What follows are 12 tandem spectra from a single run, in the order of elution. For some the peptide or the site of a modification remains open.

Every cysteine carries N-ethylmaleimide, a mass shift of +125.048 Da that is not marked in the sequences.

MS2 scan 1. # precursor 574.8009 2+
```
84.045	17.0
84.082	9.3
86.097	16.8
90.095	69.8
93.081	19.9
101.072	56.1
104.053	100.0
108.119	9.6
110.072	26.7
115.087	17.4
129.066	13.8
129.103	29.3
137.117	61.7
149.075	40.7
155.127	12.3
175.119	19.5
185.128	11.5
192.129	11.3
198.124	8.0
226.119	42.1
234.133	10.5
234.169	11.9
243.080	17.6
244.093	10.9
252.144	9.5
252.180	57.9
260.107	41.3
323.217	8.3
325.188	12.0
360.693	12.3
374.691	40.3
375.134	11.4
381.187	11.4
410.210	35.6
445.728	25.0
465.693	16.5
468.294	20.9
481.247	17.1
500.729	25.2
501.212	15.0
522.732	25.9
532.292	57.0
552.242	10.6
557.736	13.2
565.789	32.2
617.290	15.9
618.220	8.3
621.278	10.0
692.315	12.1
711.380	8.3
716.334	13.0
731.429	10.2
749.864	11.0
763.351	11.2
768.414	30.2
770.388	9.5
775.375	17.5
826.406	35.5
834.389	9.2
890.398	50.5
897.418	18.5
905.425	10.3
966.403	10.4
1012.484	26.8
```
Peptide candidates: {"K[+8.0142]DEPNFSAPK[+8.0142]": 0.80}
Fragment matches: {"155.127": "y1", "252.180": "y2", "323.217": "y3", "768.414": "y7", "1012.484": "y9", "252.144": "b2", "381.187": "b3", "897.418": "b8", "137.117": "y1-H2O", "234.169": "y2-H2O", "234.133": "b2-H2O", "565.789": "prec-H2O²⁺", "84.045": "imm. E-H2O"}

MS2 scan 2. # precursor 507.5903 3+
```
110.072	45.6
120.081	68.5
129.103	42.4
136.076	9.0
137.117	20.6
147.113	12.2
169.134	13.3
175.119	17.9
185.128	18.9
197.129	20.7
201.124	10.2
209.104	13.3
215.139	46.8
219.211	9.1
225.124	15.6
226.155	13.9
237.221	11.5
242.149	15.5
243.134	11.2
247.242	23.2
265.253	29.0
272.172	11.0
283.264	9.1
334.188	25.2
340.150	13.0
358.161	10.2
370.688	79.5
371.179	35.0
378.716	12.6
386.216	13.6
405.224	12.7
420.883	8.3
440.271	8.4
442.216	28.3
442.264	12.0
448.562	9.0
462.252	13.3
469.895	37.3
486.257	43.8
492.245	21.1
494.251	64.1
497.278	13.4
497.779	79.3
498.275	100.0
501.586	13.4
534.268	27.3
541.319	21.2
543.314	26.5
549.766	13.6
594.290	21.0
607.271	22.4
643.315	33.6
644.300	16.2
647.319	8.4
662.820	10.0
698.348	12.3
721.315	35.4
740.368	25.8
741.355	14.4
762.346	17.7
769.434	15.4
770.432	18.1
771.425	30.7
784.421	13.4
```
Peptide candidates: {"[+26.0157]-LGHAEPKDEM[+15.9949]VPR": 0.80}
Fragment matches: {"175.119": "y1", "272.172": "y2", "647.319": "y5", "762.346": "y6", "494.251": "y8²⁺", "594.290": "y10²⁺", "662.820": "y11²⁺", "442.216": "y11³⁺", "197.129": "b2", "334.188": "b3", "405.224": "b4", "534.268": "b5", "698.348": "y6-CH4SO", "462.252": "y8-CH4SO²⁺", "549.766": "y9-H2O²⁺", "169.134": "a2", "486.257": "prec-CH4SO³⁺", "501.586": "prec-H2O³⁺", "110.072": "imm. H"}

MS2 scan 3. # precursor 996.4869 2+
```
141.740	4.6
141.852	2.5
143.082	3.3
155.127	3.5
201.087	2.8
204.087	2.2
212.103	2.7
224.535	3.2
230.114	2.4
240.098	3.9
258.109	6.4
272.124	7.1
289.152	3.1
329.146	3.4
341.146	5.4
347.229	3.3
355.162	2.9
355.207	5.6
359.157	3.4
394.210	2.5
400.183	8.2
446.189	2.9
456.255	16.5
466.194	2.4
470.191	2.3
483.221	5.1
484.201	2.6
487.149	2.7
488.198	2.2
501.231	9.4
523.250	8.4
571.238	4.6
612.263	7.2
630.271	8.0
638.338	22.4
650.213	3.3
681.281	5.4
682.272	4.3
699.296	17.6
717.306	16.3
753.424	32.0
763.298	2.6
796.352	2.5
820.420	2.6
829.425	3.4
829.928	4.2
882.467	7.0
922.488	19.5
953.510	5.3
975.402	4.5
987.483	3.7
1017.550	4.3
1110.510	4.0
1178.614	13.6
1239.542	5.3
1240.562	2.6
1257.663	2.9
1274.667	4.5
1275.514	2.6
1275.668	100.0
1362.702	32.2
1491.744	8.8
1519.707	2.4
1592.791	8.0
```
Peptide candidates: {"AAEQTESPPQAEPTVTAEK[+8.0142]": 0.99}
Modifications: a heavy SILAC label on K19
Theoretical neutral mass: 1990.9575 Da
Bonds covered: 13 of 18
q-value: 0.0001
Species: Drosophila melanogaster
Residues whose order the peaks leave open: P9-Q10, P13-V15, A17-E18
Fragment matches: {"155.127": "y1", "355.207": "y3", "456.255": "y4", "753.424": "y7", "882.467": "y8", "953.510": "y9", "1178.614": "y11", "1275.668": "y12", "638.338": "y12²⁺", "1362.702": "y13", "1491.744": "y14", "1592.791": "y15", "143.082": "b2", "272.124": "b3", "400.183": "b4", "501.231": "b5", "630.271": "b6", "717.306": "b7", "1110.510": "b11", "1239.542": "b12", "1257.663": "y12-H2O", "483.221": "b5-H2O", "484.201": "b5-NH3", "612.263": "b6-H2O", "699.296": "b7-H2O", "796.352": "b8-H2O", "987.483": "prec-H2O²⁺", "201.087": "int(AE)", "212.103": "int(QT-H2O)", "230.114": "int(QT)", "240.098": "int(EQ-H2O)", "258.109": "int(EQ)", "329.146": "int(AEQ)", "341.146": "int(EQT-H2O)", "359.157": "int(EQT)", "394.210": "int(PPQA)", "446.189": "int(QTES)", "488.198": "int(EQTE)", "523.250": "int(PPQAE)"}

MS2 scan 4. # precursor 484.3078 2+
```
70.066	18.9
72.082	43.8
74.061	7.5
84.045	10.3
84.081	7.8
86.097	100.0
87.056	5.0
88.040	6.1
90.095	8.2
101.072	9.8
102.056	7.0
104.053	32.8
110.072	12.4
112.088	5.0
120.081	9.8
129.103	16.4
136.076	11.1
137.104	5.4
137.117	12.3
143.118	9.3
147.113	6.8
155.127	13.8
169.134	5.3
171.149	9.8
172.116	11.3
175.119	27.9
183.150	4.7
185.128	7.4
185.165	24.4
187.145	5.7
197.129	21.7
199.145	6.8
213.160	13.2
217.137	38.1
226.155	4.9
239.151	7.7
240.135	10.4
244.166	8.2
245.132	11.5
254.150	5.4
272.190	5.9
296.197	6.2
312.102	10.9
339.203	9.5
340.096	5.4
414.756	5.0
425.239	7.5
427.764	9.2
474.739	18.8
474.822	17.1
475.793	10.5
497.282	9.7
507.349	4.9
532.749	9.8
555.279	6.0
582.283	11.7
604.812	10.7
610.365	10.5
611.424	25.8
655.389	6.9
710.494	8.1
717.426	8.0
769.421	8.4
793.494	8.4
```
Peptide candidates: {"[+26.0157]-LGVEIVRR": 0.50}
Fragment matches: {"175.119": "y1", "272.190": "y4²⁺", "414.756": "y7²⁺", "197.129": "b2", "296.197": "b3", "425.239": "b4", "793.494": "b7", "655.389": "y5-NH3", "169.134": "a2", "475.793": "prec-NH3²⁺", "72.082": "imm. V", "84.045": "imm. E-H2O", "86.097": "imm. L/I", "102.056": "imm. E", "112.088": "imm. R-NH3"}

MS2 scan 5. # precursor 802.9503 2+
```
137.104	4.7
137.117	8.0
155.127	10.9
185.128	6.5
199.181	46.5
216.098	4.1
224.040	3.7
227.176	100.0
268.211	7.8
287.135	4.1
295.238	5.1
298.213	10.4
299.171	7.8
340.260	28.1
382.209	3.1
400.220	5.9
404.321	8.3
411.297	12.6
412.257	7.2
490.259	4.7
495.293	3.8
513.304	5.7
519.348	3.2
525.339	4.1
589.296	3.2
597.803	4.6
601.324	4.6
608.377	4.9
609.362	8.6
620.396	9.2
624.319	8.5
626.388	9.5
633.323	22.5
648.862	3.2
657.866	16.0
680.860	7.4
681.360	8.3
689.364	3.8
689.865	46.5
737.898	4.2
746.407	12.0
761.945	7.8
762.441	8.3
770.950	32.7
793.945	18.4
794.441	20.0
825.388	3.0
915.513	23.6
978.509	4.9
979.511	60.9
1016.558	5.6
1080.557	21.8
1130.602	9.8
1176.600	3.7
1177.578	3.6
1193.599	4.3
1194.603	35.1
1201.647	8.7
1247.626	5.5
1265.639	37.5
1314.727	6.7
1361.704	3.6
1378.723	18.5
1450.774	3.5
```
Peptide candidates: {"ILIANTPM[+15.9949]DTDK[+8.0142]IK[+8.0142]": 0.99}
Modifications: oxidation on M8, a heavy SILAC label on K12 and a heavy SILAC label on K14
Theoretical neutral mass: 1603.8826 Da
Bonds covered: 11 of 13
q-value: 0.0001
Species: Drosophila melanogaster
Residues whose order the peaks leave open: P7-D9
Fragment matches: {"155.127": "y1", "268.211": "y2", "404.321": "y3", "519.348": "y4", "620.396": "y5", "979.511": "y8", "490.259": "y8²⁺", "1080.557": "y9", "1194.603": "y10", "597.803": "y10²⁺", "1265.639": "y11", "633.323": "y11²⁺", "1378.723": "y12", "689.865": "y12²⁺", "746.407": "y13²⁺", "227.176": "b2", "340.260": "b3", "411.297": "b4", "525.339": "b5", "626.388": "b6", "1450.774": "b13", "137.117": "y1-H2O", "915.513": "y8-CH4SO", "1016.558": "y9-CH4SO", "1130.602": "y10-CH4SO", "1176.600": "y10-H2O", "1177.578": "y10-NH3", "589.296": "y10-NH3²⁺", "1201.647": "y11-CH4SO", "1247.626": "y11-H2O", "601.324": "y11-CH4SO²⁺", "624.319": "y11-H2O²⁺", "1314.727": "y12-CH4SO", "1361.704": "y12-NH3", "657.866": "y12-CH4SO²⁺", "680.860": "y12-H2O²⁺", "737.898": "y13-NH3²⁺", "608.377": "b6-H2O", "609.362": "b6-NH3", "199.181": "a2", "770.950": "prec-CH4SO²⁺", "793.945": "prec-H2O²⁺", "794.441": "prec-NH3²⁺", "185.128": "int(IA)", "216.098": "int(NT)", "287.135": "int(ANT)", "298.213": "int(LIA)", "299.171": "int(IAN)", "400.220": "int(IANT)", "412.257": "int(LIAN)", "681.360": "y12-H2O²⁺+i"}

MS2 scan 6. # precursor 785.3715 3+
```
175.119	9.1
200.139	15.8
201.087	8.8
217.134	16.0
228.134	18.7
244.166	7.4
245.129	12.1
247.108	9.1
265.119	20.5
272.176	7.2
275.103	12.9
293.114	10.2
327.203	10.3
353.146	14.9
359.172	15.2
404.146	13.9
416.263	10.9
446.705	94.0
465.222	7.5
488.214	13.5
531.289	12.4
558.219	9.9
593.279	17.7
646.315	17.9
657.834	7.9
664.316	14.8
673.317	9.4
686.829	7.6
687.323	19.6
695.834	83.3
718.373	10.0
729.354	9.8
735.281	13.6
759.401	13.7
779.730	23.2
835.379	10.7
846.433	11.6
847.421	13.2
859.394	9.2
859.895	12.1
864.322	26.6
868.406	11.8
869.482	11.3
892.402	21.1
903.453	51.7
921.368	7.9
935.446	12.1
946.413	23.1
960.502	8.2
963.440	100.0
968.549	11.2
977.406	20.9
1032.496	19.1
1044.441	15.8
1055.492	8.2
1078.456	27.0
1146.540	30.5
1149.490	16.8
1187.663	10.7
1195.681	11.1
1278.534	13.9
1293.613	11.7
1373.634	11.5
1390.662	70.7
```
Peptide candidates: {"HQQAQAGNGAPFNEGSLDDIQR isolated at M+1": 0.99}
Modifications: none
Theoretical neutral mass: 2352.0843 Da
Bonds covered: 16 of 21
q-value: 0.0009
Species: Drosophila melanogaster
Residues whose order the peaks leave open: H1-A4, G7-N8, I20-Q21
Fragment matches: {"175.119": "y1", "416.263": "y3", "531.289": "y4", "646.315": "y5", "759.401": "y6", "846.433": "y7", "903.453": "y8", "1032.496": "y9", "1146.540": "y10", "1293.613": "y11", "1390.662": "y12", "695.834": "y12²⁺", "465.222": "b4", "593.279": "b5", "664.316": "b6", "835.379": "b8", "892.402": "b9", "446.705": "b9²⁺", "963.440": "b10", "1373.634": "y12-NH3", "686.829": "y12-H2O²⁺", "687.323": "y12-NH3²⁺", "946.413": "b10-NH3", "935.446": "a10", "217.134": "int(PF-CO)", "245.129": "int(PF)", "359.172": "int(PFN)", "488.214": "int(PFNE)"}

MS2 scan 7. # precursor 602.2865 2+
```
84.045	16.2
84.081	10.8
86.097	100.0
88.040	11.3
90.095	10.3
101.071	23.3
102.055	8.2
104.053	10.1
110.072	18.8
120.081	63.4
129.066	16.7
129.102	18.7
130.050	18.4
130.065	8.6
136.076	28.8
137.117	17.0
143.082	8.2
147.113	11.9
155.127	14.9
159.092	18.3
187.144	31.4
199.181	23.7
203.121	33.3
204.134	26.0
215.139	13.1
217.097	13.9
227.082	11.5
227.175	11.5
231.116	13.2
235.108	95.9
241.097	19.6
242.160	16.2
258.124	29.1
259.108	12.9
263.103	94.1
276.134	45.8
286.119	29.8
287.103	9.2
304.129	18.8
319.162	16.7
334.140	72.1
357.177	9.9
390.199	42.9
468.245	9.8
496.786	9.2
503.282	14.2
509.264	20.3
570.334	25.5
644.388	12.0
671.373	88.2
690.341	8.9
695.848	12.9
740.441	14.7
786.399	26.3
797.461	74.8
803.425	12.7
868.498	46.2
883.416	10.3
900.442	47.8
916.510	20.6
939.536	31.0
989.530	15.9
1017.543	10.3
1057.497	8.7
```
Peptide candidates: {"[+42.0106]-NFNDPAIADGK": 0.45}
Fragment matches: {"147.113": "y1", "204.134": "y2", "319.162": "y3", "390.199": "y4", "503.282": "y5", "671.373": "y7", "786.399": "y8", "900.442": "y9", "304.129": "b2", "129.102": "y1-H2O", "883.416": "y9-NH3", "286.119": "b2-H2O", "287.103": "b2-NH3", "129.066": "a1", "276.134": "a2", "357.177": "int(IADG)", "468.245": "int(PAIAD)", "84.081": "imm. K-NH3", "86.097": "imm. L/I", "88.040": "imm. D", "120.081": "imm. F"}

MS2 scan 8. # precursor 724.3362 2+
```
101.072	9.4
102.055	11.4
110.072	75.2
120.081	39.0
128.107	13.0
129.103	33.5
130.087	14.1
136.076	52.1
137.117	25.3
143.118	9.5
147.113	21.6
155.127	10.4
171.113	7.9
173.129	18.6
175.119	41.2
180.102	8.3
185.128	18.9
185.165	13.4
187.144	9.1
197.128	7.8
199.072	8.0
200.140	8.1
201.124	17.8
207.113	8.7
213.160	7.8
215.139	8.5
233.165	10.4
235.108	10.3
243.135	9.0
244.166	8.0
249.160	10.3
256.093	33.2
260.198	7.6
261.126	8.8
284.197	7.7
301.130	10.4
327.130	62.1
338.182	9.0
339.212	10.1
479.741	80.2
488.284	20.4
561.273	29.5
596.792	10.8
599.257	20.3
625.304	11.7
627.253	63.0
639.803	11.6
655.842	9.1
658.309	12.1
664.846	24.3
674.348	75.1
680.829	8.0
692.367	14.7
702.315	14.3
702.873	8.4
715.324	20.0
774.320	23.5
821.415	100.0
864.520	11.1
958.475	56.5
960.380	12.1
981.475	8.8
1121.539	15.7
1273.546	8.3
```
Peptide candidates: {"TN[-17.0265]GAYHFGEALER": 0.75}
Fragment matches: {"175.119": "y1", "488.284": "y4", "674.348": "y6", "821.415": "y7", "958.475": "y8", "479.741": "y8²⁺", "1121.539": "y9", "561.273": "y9²⁺", "596.792": "y10²⁺", "625.304": "y11²⁺", "199.072": "b2", "256.093": "b3", "327.130": "b4", "627.253": "b6", "774.320": "b7", "960.380": "b9", "1273.546": "b12", "599.257": "a6", "715.324": "prec-H2O²⁺", "185.128": "int(AL)", "207.113": "int(AY-CO)", "215.139": "int(LE-CO)", "235.108": "int(AY)", "243.135": "int(LE)", "301.130": "int(YH)", "102.055": "imm. E", "110.072": "imm. H", "120.081": "imm. F", "136.076": "imm. Y"}

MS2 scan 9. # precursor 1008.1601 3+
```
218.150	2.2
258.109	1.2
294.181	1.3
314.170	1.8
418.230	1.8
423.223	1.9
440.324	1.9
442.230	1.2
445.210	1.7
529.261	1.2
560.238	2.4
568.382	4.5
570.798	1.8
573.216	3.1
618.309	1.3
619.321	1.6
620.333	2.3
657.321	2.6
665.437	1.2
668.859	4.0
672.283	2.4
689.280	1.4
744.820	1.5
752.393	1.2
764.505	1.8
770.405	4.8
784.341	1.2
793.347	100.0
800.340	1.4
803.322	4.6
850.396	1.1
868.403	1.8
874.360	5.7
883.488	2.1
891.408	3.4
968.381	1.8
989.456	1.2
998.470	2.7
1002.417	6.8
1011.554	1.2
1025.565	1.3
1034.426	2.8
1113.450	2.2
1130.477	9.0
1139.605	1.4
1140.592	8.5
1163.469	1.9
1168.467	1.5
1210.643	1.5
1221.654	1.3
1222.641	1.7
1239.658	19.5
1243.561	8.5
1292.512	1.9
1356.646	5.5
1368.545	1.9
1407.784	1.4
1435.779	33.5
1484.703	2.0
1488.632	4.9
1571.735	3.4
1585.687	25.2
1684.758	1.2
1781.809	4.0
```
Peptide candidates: {"KVIVQPDSSADVPVPPVEEGDEDAEAEAK isolated at M+2": 0.99}
Modifications: none
Theoretical neutral mass: 3019.4510 Da
Bonds covered: 15 of 28
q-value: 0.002
Species: Drosophila melanogaster
Residues whose order the peaks leave open: K1-V4, D7-A10, P16-V17, G20-D23, A24-E25, A26-E27, A28-K29
Fragment matches: {"218.150": "y2", "418.230": "y4", "618.309": "y6", "1034.426": "y10", "1163.469": "y11", "1292.512": "y12", "1488.632": "y14", "744.820": "y14²⁺", "1585.687": "y15", "793.347": "y15²⁺", "1684.758": "y16", "1781.809": "y17", "891.408": "y17²⁺", "440.324": "b4", "568.382": "b5", "665.437": "b6", "1025.565": "b10", "1140.592": "b11", "570.798": "b11²⁺", "1239.658": "b12", "620.333": "b12²⁺", "668.859": "b13²⁺", "1435.779": "b14", "529.261": "y5-H2O", "784.341": "y15-H2O²⁺", "989.456": "y19-H2O²⁺", "1221.654": "b12-H2O", "1222.641": "b12-NH3", "1407.784": "a14", "294.181": "int(PVP)", "423.223": "int(PPVE)", "573.216": "int(PDSSAD)"}

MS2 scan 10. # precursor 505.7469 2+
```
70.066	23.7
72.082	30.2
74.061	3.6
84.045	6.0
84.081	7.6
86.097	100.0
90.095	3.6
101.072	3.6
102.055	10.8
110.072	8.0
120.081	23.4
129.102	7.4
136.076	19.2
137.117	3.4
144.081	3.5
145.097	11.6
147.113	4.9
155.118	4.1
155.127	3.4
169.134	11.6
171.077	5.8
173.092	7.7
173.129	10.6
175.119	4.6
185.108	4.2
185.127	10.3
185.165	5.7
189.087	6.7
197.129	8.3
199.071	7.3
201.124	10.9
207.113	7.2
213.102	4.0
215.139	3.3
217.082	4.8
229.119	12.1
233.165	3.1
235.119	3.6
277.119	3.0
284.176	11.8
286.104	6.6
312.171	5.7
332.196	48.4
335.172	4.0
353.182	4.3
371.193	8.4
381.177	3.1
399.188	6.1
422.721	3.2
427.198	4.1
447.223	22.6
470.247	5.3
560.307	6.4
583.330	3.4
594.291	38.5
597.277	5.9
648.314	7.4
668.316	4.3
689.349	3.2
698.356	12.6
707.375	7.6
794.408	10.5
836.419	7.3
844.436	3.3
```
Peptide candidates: {"ESSLFDFR[+10.0083]": 0.99}
Modifications: a heavy SILAC label on R8
Theoretical neutral mass: 1009.4744 Da
Bonds covered: 6 of 7
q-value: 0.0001
Species: Drosophila melanogaster
Residues whose order the peaks leave open: E1-S2
Fragment matches: {"185.127": "y1", "332.196": "y2", "447.223": "y3", "594.291": "y4", "707.375": "y5", "794.408": "y6", "217.082": "b2", "199.071": "b2-H2O", "286.104": "b3-H2O", "399.188": "b4-H2O", "102.055": "a1", "189.087": "a2", "173.129": "int(SL-CO)", "201.124": "int(SL)", "84.045": "imm. E-H2O", "86.097": "imm. L/I", "120.081": "imm. F"}

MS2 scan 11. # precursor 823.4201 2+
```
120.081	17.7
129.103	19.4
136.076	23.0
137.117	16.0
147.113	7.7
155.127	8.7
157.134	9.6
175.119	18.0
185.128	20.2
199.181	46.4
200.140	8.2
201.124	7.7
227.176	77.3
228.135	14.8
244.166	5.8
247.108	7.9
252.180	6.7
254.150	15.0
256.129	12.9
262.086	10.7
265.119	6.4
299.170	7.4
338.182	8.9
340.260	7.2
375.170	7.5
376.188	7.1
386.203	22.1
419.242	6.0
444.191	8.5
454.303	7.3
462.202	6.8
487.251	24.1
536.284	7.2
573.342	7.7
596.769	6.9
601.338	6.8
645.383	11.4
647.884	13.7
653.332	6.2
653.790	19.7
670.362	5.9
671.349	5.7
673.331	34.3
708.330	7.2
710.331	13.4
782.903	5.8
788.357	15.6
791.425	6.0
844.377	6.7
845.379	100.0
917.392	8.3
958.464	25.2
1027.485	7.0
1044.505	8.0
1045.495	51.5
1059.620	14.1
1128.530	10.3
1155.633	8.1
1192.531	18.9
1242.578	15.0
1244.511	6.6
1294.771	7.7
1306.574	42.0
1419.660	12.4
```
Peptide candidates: {"LLINM[+15.9949]SIGDWTSNR[+10.0083]": 0.99}
Modifications: oxidation on M5 and a heavy SILAC label on R14
Theoretical neutral mass: 1644.8169 Da
Bonds covered: 12 of 13
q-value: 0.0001
Species: Drosophila melanogaster
Residues whose order the peaks leave open: none
Fragment matches: {"185.128": "y1", "299.170": "y2", "386.203": "y3", "487.251": "y4", "673.331": "y5", "788.357": "y6", "845.379": "y7", "958.464": "y8", "1045.495": "y9", "1192.531": "y10", "596.769": "y10²⁺", "1306.574": "y11", "653.790": "y11²⁺", "1419.660": "y12", "710.331": "y12²⁺", "227.176": "b2", "340.260": "b3", "454.303": "b4", "601.338": "b5", "1027.485": "y9-H2O", "1128.530": "y10-CH4SO", "1242.578": "y11-CH4SO", "670.362": "b6-H2O", "671.349": "b6-NH3", "199.181": "a2", "573.342": "a5", "200.140": "int(IN-CO)", "201.124": "int(SI)", "228.135": "int(IN)", "262.086": "int(NM[+15.9949])", "375.170": "int(INM[+15.9949])", "462.202": "int(INM[+15.9949]S)"}

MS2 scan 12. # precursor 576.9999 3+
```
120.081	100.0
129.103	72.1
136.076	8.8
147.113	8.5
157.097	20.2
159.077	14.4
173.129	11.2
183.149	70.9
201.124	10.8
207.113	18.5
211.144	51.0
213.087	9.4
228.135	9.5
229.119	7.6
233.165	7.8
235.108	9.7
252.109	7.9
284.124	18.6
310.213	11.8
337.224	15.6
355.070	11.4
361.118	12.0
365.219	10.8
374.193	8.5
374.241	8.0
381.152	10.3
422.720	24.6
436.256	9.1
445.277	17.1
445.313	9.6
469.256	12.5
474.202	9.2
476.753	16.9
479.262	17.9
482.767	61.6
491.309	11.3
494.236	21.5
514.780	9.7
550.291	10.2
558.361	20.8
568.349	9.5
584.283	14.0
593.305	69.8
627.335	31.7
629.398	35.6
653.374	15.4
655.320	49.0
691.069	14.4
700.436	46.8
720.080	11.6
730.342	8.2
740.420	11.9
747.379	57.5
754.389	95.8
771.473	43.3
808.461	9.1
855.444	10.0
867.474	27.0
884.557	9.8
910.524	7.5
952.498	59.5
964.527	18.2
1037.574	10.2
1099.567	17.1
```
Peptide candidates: {"NHELVPGPLAAAIANLK isolated at M+1": 0.99}
Modifications: none
Theoretical neutral mass: 1726.9730 Da
Bonds covered: 13 of 16
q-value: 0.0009
Residues whose order the peaks leave open: N1-H2, P6-G7, N15-L16
Fragment matches: {"147.113": "y1", "374.241": "y3", "445.277": "y4", "558.361": "y5", "629.398": "y6", "700.436": "y7", "771.473": "y8", "884.557": "y9", "491.309": "y10²⁺", "568.349": "y12²⁺", "252.109": "b2", "381.152": "b3", "494.236": "b4", "593.305": "b5", "747.379": "b7", "374.193": "b7²⁺", "422.720": "b8²⁺", "479.262": "b9²⁺", "514.780": "b10²⁺", "129.103": "y1-H2O", "310.213": "int(LVP)", "365.219": "int(PGPL)", "436.256": "int(PGPLA)"}

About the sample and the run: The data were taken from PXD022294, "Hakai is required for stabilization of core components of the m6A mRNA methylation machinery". Sample species: Drosophila melanogaster. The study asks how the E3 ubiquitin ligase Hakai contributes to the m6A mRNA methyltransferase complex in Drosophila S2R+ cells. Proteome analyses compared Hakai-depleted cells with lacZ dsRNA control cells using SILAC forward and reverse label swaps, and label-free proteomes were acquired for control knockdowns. Recorded for this sample: strain: S2R+; material: cells; silac mix: Hakai knockdown (heavy) vs lacZ control knockdown (light), forward. Proteolysis was carried out with trypsin. Precursors were fragmented using HCD; instrument: Q Exactive Plus.